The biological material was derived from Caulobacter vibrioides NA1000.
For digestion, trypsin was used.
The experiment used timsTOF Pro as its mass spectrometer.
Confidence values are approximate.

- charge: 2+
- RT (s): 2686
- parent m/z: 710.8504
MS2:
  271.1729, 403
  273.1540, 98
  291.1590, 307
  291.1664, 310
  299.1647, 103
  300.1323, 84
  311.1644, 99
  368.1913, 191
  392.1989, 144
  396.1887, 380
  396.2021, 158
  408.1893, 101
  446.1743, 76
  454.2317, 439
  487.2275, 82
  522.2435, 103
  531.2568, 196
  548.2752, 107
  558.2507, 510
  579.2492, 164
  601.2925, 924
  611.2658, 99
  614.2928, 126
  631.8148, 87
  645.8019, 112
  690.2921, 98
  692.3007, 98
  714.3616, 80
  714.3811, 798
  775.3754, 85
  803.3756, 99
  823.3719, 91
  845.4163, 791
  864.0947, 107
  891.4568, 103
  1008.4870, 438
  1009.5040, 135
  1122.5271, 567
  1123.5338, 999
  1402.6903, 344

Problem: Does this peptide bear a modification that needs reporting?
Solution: Nope.

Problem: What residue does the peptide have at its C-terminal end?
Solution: Lysine (K)

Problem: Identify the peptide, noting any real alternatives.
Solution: GAGLNYMLFYSGK, probability 0.99

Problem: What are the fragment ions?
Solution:
601.2925 y5
714.3811 y6
845.4163 y7
1122.5271 y9
454.2317 y4
1008.4870 y8
396.1887 b5-NH3
291.1664 y3
392.1989 internal MLF
803.3756 b8-NH3
690.2921 b7-NH3
273.1540 y3-H2O

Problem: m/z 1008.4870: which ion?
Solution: Peak at m/z 1008.4870, assigned y8: the last 8 residues (YMLFYSGK), charge 1+.

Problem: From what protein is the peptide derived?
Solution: OmpW family outer membrane cation channel (ompW, A0A0H3C811), residues 132 to 144.

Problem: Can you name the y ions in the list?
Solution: y3, y4, y5, y6, y7, y8 and y9.

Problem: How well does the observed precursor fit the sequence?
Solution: The calculated value is m/z 710.8501, and the resulting error is +0.4 ppm.